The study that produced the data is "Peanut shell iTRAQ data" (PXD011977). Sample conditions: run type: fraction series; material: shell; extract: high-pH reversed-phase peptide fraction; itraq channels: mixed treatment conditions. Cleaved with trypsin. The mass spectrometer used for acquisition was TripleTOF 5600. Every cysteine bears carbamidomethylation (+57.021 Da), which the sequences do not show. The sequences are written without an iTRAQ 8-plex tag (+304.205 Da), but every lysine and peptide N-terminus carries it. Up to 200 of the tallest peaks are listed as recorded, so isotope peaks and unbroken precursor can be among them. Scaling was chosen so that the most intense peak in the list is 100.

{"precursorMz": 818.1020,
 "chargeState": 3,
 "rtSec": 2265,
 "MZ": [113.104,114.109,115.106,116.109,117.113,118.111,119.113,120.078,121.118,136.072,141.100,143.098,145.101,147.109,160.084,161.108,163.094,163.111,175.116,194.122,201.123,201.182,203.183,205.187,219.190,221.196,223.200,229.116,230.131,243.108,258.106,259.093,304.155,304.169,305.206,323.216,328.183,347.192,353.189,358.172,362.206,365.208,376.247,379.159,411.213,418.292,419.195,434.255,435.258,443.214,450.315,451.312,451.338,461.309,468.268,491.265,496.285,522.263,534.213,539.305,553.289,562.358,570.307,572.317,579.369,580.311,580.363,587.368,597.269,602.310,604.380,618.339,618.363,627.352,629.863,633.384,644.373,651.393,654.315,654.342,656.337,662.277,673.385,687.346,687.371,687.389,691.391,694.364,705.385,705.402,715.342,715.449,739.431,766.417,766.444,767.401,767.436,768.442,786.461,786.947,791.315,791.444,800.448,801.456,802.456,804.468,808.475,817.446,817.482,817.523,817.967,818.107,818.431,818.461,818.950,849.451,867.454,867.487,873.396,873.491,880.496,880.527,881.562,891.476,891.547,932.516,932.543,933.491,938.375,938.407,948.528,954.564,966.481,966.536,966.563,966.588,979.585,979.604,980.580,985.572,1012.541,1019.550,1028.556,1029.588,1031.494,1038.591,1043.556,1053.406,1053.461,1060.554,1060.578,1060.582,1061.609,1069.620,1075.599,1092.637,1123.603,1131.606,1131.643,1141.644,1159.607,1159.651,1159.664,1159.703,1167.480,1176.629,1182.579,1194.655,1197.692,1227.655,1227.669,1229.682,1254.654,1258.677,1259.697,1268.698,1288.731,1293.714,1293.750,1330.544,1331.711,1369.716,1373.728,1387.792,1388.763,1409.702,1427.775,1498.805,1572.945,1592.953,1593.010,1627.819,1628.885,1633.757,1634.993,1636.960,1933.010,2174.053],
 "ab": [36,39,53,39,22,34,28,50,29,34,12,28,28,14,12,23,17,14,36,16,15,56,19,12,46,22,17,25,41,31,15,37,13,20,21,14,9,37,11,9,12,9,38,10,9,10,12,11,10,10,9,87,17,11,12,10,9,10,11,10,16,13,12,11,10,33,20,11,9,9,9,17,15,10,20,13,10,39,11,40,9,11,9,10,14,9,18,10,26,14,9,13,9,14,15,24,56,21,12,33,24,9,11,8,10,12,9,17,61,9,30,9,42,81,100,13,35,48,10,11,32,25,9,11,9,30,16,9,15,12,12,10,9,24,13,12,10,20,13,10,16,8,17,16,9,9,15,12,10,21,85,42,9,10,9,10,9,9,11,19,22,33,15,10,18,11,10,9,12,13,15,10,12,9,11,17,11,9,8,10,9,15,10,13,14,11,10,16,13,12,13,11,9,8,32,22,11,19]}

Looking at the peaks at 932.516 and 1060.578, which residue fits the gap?
gap=128.062; residue=glutamine (Q); residue mass=128.059

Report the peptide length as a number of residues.
Length: 17 residues.

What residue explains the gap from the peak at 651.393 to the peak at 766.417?
A gap of 115.024 fits aspartate (D), residue mass 115.027.

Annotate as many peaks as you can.
451.312: y1
1060.578: b7
115.106: reporter ion
867.487: y5
116.109: reporter ion
651.393: y3
114.109: reporter ion
376.247: b1
113.104: reporter ion
118.111: reporter ion
1159.651: b8
932.516: b6
121.118: reporter ion
119.113: reporter ion
705.385: b4
966.536: y6
117.113: reporter ion
580.363: y2
1141.644: b8-H2O
618.339: b3
1369.716: b10-H2O
1043.556: b7-NH3
766.417: y4
687.371: b4-H2O
633.384: y3-H2O
849.451: y5-H2O
562.358: y2-H2O
948.528: y6-H2O
1176.629: y8-H2O
800.448: b5-H2O
1131.643: a8
1194.655: y8
1293.714: y9
328.183: internal VVE
801.456: b5-H2O+i

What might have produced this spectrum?
* ANQSINQVVEVVTDAEK (99%)